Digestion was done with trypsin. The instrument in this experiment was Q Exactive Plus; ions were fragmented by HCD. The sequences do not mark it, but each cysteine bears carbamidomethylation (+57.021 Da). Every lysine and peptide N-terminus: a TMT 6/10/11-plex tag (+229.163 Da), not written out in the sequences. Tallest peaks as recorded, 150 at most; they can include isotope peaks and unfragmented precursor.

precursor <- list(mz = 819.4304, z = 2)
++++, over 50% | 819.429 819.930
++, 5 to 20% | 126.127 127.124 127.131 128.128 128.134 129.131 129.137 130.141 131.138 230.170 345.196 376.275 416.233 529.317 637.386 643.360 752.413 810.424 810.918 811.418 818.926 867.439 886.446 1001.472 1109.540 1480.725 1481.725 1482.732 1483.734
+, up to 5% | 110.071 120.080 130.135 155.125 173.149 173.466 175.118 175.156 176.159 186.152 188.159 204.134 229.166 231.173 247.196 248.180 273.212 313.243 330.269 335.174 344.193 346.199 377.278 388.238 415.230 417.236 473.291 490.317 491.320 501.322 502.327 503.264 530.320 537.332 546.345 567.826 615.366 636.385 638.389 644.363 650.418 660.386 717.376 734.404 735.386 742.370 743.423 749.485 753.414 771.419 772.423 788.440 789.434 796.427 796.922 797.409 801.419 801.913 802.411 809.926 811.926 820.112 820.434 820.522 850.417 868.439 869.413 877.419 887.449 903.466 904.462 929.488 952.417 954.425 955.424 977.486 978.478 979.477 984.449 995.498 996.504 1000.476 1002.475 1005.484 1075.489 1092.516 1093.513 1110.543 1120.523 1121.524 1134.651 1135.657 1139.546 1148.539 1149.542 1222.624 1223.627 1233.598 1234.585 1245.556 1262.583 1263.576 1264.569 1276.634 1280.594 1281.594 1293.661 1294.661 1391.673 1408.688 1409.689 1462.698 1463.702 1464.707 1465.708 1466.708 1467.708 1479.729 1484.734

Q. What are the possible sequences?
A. DAINQDDFNK
Posterior probability: 0.99
Other candidates: none close

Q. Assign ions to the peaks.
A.
376.275,y(1)
490.317,y(2)
637.386,y(3)
752.413,y(4)
867.439,y(5)
995.498,y(6)
1109.540,y(7)
1222.624,y(8)
1293.661,y(9)
345.196,b(1)
416.233,b(2)
529.317,b(3)
643.360,b(4)
771.419,b(5)
886.446,b(6)
1001.472,b(7)
1148.539,b(8)
1262.583,b(9)
473.291,y(2)-NH3
734.404,y(4)-H2O
735.386,y(4)-NH3
850.417,y(5)-NH3
977.486,y(6)-H2O
978.478,y(6)-NH3
1092.516,y(7)-NH3
1276.634,y(9)-NH3
869.413,b(6)-NH3
984.449,b(7)-NH3
1245.556,b(9)-NH3
388.238,a(2)
501.322,a(3)
615.366,a(4)
743.423,a(5)
1234.585,a(9)
810.424,precursor-H2O++
810.918,precursor-NH3++
819.429,precursor++
120.080,F immonium
230.170,tag ion
126.127,reporter ion
127.124,reporter ion
127.131,reporter ion
128.128,reporter ion
128.134,reporter ion
129.131,reporter ion
129.137,reporter ion
130.135,reporter ion
130.141,reporter ion
131.138,reporter ion
231.173,tag ion isotope
346.199,b(1) isotope
377.278,y(1) isotope
417.236,b(2) isotope
491.320,y(2) isotope
502.327,a(3) isotope
530.320,b(3) isotope
638.389,y(3) isotope
644.363,b(4) isotope
753.414,y(4) isotope
772.423,b(5) isotope
811.418,precursor-NH3++ isotope
811.926,precursor-NH3++ 2nd isotope
819.930,precursor++ isotope
820.434,precursor++ 2nd isotope
868.439,y(5) isotope
887.449,b(6) isotope
979.477,y(6)-NH3 isotope
996.504,y(6) isotope
1002.475,b(7) isotope
1093.513,y(7)-NH3 isotope
1110.543,y(7) isotope
1149.542,b(8) isotope
1223.627,y(8) isotope
1263.576,b(9) isotope
1264.569,b(9) 2nd isotope
1294.661,y(9) isotope

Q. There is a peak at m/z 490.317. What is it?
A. m/z 490.317, ion y(2), the last 2 residues (NK), charge 1+.

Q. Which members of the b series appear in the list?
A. b1, b2, b3, b4, b5, b6, b7, b8 and b9.

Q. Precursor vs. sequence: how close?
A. That is an error of 0.0 ppm, since the calculated m/z is 819.4304.

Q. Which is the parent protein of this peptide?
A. 26S protease subunit RPT4 (26S protease subunit SUG2)-like protein (CTHT_0003750, G0RZQ0, Chaetomium thermophilum), residues 362 to 371.